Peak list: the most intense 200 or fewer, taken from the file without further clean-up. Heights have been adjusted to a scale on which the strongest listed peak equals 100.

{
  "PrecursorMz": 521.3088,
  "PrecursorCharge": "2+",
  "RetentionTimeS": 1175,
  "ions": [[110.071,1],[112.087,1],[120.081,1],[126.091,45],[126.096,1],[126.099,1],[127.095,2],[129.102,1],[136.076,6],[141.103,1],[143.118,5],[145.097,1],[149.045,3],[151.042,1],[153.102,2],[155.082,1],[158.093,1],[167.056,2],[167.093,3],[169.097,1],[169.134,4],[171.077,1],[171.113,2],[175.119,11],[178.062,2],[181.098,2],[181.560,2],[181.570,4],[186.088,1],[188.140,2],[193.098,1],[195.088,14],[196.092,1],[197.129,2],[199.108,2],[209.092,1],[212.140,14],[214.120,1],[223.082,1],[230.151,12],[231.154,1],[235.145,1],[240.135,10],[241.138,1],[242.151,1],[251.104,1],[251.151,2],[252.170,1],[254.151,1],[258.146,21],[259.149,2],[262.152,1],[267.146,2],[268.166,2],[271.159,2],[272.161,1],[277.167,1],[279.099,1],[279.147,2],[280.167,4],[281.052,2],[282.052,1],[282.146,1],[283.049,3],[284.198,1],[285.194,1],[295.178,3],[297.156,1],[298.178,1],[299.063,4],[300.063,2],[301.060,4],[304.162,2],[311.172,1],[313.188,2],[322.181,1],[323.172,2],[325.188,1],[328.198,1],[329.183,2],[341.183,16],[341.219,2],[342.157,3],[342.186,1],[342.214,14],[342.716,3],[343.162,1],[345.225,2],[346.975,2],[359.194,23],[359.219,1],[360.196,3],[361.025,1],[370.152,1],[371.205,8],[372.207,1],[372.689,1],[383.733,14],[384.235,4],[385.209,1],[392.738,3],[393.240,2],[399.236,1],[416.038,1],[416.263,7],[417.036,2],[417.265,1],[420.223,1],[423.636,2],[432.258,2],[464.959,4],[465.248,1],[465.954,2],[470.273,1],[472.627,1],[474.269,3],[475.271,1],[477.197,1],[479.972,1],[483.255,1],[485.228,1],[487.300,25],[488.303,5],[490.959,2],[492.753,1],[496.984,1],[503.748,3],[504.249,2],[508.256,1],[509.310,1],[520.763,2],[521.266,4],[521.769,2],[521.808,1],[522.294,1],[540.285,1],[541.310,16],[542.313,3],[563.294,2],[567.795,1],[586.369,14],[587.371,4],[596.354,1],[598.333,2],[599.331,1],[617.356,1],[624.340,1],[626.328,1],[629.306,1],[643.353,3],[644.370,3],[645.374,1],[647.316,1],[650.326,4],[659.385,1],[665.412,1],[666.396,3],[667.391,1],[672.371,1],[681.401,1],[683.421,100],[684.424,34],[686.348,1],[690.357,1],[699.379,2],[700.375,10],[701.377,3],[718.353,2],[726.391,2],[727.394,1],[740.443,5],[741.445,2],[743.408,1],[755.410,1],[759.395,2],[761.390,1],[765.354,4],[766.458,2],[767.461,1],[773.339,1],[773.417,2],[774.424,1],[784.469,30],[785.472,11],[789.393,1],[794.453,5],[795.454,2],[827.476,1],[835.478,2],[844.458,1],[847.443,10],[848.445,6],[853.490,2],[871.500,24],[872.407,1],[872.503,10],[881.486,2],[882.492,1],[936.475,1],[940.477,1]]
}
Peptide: K[+42.0106]STPVAAK[+42.0106]R
Est. probability: 90%
Elemental formula: C45H80N14O14 | Theoretical neutral mass: 1040.5978 Da | Intensity explained: 63% | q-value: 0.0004
Marked peaks: y6+ 683.421, immonium K(ac)-NH3 126.091, y6+ isotope 684.424, y7+ 784.469, y4+ 487.300, y8+ 871.500, b3+ 359.194, b2+ 258.146, b3-H2O+ 341.183, y5+ 586.369, y6++ 342.214, y7-H2O++ 383.733, a2+ 230.151, y7+ isotope 785.472, y1+ 175.119, b2-H2O+ 240.135, y8+ isotope 872.503, y3+ 416.263, a1+ 143.118, y4+ isotope 488.303, y7-H2O++ isotope 384.235, internal-TPV-H2O 280.167, y5+ isotope 587.371, internal-PV-CO 169.134, b3+ isotope 360.196, y6-NH3+ 666.396, y6++ isotope 342.716, y7++ 392.738, y7-H2O+ 766.458, internal-VA 171.113, internal-PV 197.129, internal-PVA 268.166, y2+ 345.225, internal-TP-H2O 181.098, immonium K(ac)-NH3 isotope 127.095, y7++ isotope 393.240, internal-AAK[+42.0106] 313.188, y8-H2O+ 853.490, internal-TP 199.108, b2+ isotope 259.149, y3+ isotope 417.265, b3-H2O+ isotope 342.186, y2-NH3+ 328.198, b2-H2O+ isotope 241.138, y3-NH3+ 399.236, y1-NH3+ 158.093, y4-NH3+ 470.273, y7-H2O+ isotope 767.461, internal-TPV 298.178, internal-PVAAK[+42.0106] 509.310, a2+ isotope 231.154, internal-AK[+42.0106] 242.151, internal-STPV 385.209, immonium R-NH3 112.087

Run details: Source species: Saccharomyces cerevisiae. Proteins were proteolysed with trypsin. The spectra come from Orbitrap Eclipse, and fragmentation was by HCD.